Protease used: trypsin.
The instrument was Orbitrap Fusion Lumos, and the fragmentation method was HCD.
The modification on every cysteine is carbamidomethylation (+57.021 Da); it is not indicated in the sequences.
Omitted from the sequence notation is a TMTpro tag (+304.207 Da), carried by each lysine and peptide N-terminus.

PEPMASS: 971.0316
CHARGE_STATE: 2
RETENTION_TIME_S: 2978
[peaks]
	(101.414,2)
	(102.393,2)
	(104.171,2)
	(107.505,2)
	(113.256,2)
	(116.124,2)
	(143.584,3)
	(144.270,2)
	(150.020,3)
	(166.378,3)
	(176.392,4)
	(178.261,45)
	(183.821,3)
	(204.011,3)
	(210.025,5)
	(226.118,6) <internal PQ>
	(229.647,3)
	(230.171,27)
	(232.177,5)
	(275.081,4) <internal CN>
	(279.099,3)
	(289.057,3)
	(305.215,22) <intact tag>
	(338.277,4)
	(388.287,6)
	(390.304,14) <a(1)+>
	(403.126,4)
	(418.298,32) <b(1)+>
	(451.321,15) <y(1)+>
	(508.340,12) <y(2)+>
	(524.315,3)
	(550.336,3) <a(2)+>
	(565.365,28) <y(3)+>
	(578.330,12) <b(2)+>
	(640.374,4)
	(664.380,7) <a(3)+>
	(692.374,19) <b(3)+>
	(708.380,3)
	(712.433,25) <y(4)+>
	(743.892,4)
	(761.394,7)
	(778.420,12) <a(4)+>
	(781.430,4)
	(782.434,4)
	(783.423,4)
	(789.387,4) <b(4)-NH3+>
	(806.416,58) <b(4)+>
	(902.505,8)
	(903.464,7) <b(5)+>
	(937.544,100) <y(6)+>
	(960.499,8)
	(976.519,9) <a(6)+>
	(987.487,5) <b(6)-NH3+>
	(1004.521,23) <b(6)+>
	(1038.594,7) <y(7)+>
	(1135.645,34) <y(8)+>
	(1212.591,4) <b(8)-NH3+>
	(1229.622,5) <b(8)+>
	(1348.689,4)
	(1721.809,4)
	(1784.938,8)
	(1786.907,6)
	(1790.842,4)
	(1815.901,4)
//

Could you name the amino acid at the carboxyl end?
K = lysine.

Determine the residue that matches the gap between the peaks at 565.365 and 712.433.
The interval measures 147.068 and matches phenylalanine (F), residue mass 147.068.

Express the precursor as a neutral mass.
That works out to 1940.049 Da: (m/z − 1.00728) × 2.

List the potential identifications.
LCNNPTPQFGGK
Probability correct: 99%